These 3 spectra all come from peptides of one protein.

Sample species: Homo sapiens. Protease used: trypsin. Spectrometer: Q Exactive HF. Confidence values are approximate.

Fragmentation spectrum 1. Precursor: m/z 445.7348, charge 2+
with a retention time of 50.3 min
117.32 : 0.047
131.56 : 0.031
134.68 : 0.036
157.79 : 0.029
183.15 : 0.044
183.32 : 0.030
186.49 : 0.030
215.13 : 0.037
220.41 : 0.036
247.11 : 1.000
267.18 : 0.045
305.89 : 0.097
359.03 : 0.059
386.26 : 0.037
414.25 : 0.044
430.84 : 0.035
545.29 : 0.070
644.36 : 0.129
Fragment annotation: 247.11 is y2, 414.25 is b3, 545.29 is b4, 644.36 is b5, 386.26 is a3
Candidate: KWVMVPM
Confidence: 85%

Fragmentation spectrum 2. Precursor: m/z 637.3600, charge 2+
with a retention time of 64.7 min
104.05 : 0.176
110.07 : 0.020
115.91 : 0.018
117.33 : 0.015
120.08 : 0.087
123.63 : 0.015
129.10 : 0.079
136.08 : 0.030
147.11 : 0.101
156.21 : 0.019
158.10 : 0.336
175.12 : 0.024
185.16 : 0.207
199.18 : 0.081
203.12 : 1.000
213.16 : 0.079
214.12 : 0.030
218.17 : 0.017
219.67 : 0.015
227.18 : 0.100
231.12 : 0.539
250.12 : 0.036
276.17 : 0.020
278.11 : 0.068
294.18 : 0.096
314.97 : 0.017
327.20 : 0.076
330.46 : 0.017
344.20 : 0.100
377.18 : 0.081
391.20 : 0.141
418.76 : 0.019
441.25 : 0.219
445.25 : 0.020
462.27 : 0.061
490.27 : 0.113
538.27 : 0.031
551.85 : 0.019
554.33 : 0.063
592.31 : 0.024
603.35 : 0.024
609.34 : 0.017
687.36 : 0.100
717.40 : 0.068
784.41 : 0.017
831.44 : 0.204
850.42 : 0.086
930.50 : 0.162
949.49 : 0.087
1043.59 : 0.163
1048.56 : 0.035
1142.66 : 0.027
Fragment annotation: 147.11 is y1, 294.18 is y2, 441.25 is y3, 554.33 is y4, 717.40 is y5, 831.44 is y6, 930.50 is y7, 1043.59 is y8, 1142.66 is y9, 231.12 is b2, 344.20 is b3, 129.10 is y1-18, 276.17 is y2-18, 203.12 is a2, 185.16 is int(VL-28), 213.16 is int(VL), 214.12 is int(VN), 250.12 is int(NY-28), 278.11 is int(NY), 327.20 is int(LVN), 377.18 is int(VNY), 391.20 is int(NYI), 490.27 is int(LVNY), 538.27 is int(NYIF), 104.05 is imm(M), 120.08 is imm(F), 136.08 is imm(Y)
Candidate: MVLVNYIFFK
Confidence: 99%

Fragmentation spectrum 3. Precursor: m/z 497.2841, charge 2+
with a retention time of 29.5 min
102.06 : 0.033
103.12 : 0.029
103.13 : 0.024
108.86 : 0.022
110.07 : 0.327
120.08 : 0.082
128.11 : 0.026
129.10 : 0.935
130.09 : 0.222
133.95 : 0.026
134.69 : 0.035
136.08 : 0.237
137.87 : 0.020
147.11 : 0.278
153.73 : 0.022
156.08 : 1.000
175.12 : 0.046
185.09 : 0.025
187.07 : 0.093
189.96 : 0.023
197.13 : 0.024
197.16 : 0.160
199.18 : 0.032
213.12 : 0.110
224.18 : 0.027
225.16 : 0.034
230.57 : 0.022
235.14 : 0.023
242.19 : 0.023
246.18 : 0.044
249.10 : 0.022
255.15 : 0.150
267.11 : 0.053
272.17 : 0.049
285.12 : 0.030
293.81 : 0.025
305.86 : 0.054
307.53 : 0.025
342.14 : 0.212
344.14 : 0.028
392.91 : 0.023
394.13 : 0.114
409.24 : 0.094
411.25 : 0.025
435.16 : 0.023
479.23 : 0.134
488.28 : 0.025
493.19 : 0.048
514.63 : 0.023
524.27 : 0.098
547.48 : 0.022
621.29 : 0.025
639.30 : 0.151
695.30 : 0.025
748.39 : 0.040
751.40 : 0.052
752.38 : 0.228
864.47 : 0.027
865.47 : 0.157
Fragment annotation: 147.11 is y1, 246.18 is y2, 409.24 is y3, 524.27 is y4, 639.30 is y5, 752.38 is y6, 865.47 is y7, 242.19 is b2, 748.39 is b6, 129.10 is y1-18, 130.09 is y1-17, 621.29 is y5-18, 224.18 is b2-18, 225.16 is b2-17, 488.28 is p-18(2+), 344.14 is int(IN(deam)D), 394.13 is int(N(deam)DY), 493.19 is int(N(deam)DYV), 136.08 is imm(Y)
Candidate: KLIN(deam)DYVK
Confidence: 99%

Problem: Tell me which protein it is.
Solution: Alpha-1-antichymotrypsin (SERPINA3, P01011).

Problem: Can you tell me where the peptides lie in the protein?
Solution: KLINDYVK (178-185), MVLVNYIFFK (205-214), KWVMVPM (237-243).

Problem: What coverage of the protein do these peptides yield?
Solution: The covered part amounts to 25 of 423 residues (6%).